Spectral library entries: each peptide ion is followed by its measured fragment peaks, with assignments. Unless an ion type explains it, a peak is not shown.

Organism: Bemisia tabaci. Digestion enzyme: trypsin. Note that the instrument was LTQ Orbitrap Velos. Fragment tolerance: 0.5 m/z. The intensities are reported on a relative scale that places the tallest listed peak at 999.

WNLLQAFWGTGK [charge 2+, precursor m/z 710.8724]
301.33/296 <b2>
414.44/348 <b3>
527.29/206 <b4>
548.23/370 <y5>
638.41/173 <b5-NH3>
655.32/224 <b5>
695.48/494 <y6>
696.61/166 <y6 iso1>
702.15/609 <parent-H2O(2+)>
766.29/823 <y7>
767.41/173 <y7 iso1>
873.47/152 <b7>
877.38/143 <y8-NH3>
894.36/999 <y8>
895.36/310 <y8 iso1>
1007.39/826 <y9>
1008.39/210 <y9 iso1>
1120.48/551 <y10>
1121.45/190 <y10 iso1>
Confidence: 0.99